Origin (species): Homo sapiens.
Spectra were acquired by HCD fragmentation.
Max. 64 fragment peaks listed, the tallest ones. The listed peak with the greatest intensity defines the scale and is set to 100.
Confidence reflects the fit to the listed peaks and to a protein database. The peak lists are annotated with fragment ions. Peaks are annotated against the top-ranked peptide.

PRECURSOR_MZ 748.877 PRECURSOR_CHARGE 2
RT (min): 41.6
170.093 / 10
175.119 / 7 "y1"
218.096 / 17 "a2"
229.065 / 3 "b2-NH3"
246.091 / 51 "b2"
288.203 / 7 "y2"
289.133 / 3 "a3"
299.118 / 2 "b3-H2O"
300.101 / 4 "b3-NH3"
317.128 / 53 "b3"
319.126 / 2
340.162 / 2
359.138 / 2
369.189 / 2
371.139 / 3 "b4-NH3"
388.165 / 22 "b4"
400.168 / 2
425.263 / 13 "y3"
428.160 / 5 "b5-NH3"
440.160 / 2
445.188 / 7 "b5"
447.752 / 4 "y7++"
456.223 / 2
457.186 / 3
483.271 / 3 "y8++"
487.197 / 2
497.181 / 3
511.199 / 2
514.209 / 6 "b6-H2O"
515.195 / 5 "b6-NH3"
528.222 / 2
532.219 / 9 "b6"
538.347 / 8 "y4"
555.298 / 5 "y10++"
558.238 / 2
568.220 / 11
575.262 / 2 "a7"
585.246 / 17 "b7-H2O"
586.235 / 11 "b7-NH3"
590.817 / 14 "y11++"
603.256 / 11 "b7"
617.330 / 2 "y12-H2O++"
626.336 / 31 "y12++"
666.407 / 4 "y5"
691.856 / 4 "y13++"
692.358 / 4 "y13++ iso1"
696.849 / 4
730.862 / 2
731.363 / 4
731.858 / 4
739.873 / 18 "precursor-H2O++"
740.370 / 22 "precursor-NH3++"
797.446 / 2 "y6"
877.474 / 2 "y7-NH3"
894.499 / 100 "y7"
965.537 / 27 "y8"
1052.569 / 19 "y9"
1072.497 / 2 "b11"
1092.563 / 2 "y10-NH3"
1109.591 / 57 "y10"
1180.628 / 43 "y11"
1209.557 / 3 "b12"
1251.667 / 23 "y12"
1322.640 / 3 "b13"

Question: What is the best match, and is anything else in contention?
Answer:
1. NMAAGSAPMQLHLR (confident)

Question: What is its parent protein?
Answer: Apolipoprotein M (APOM, O95445), residues 72 to 85.

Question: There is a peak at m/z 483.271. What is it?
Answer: For m/z 483.271, the assignment is y8++: the last 8 residues (APMQLHLR), charge 2+.

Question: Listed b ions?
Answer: b2, b3, b4, b5, b6, b7, b11, b12 and b13.

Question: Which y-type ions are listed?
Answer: y1, y2, y3, y4, y5, y6, y7, y8, y9, y10, y11, y12 and y13.